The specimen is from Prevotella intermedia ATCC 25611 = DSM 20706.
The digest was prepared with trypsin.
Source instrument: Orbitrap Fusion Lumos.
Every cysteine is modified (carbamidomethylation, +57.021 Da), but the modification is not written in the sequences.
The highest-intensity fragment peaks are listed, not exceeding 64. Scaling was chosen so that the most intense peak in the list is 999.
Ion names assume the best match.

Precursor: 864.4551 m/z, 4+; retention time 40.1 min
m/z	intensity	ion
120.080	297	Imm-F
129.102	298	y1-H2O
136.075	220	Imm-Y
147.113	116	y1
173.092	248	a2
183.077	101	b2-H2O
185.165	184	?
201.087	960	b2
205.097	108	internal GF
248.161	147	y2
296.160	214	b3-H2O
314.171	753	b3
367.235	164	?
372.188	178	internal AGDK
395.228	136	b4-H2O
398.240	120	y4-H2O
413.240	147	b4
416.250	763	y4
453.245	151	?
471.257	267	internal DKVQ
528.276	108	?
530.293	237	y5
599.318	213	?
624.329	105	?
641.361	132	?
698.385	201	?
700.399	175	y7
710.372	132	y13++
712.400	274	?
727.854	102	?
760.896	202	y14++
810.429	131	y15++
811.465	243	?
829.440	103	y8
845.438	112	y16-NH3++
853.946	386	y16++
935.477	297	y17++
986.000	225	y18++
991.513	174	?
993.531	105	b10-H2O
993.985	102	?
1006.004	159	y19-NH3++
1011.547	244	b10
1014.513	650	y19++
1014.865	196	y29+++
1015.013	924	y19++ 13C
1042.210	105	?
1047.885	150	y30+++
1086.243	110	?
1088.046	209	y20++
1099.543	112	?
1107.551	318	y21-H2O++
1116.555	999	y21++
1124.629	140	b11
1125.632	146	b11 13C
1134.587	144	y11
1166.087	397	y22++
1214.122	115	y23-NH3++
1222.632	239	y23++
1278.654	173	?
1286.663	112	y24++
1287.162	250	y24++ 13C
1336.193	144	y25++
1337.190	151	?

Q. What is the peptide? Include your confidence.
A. EALVAGDKVQLVGFGTYSVTERPAHEGINPATK
Confidence: confident, 99%

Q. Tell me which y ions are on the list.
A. y1, y2, y4, y5, y7, y8, y11, y13, y14, y15, y16, y17, y18, y19, y20, y21, y22, y23, y24, y25, y29 and y30.

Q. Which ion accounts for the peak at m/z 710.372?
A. The ion at m/z 710.372 is y13++, corresponding to the last 13 residues (ERPAHEGINPATK), charge 2+.